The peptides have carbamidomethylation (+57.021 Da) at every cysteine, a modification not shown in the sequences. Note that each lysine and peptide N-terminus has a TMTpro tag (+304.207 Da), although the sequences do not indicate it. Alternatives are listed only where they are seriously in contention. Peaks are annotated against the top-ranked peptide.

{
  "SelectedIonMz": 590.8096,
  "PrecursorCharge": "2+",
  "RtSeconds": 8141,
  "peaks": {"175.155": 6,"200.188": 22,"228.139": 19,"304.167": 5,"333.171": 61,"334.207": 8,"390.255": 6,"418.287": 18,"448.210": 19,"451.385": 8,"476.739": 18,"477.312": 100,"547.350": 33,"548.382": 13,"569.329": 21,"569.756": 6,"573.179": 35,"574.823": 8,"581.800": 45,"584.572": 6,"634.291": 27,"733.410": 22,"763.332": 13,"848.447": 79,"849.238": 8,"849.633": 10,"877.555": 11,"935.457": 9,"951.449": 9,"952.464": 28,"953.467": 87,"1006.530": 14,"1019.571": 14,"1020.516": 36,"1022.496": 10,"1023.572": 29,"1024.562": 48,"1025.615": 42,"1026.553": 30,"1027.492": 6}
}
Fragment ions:
448.210,y(4)
634.291,y(6) +GE
763.332,y(7) +E
418.287,b(1) +L
547.350,b(2) +E
733.410,b(4) +GE
848.447,b(5) +D
935.457,b(6) +S
1006.530,b(7) +A
581.800,precursor-H2O++
Best match: LEGEDSAR
Confidence: 0.99
Modified residues: only the fixed ones
Chemical formula: C42[13C]7H82N12[15N]2O19
Calculated monoisotopic mass: 1179.6056 Da
Precursor error: -0.8 ppm
Share of listed intensity explained: 28%
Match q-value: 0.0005
Source protein: Phosphoenolpyruvate carboxykinase [GTP], mitochondrial (PCK2, Q16822)
Residues: 562-569
Observed mass: 1179.605 Da
Order not shown by the fragments: G3-E4

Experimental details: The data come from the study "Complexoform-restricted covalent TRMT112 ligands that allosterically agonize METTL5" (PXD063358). Derived from Homo sapiens. Chemical proteomic (activity-based protein profiling) study of bicyclopyrrolidine acrylamide stereoprobes to find proteins they engage stereoselectively in human cancer cells, leading to a TRMT112 ligand that acts only in the METTL5 complex. These runs are fractions of one TMT multiplex from protein-directed ABPP in Ramos cells pretreated with non-alkyne competitors or DMSO and then with stereomatched alkyne probes. The sample: strain: Ramos; material: cells; extract: streptavidin enrichment of probe-labelled proteins (protein-directed ABPP); method: TMT multiplex, MS3, Orbitrap; multiplexed conditions: DMSO or competitors FWG-1A, FWG-1B, FWG-2A, FWG-2B (50 µM, 3 h) followed by alkyne probes FWG-3A, FWG-3B, FWG-4A, FWG-4B (10 µM, 1 h); fraction: 02. Enzyme used for proteolysis: trypsin. The spectra were recorded with CID fragmentation.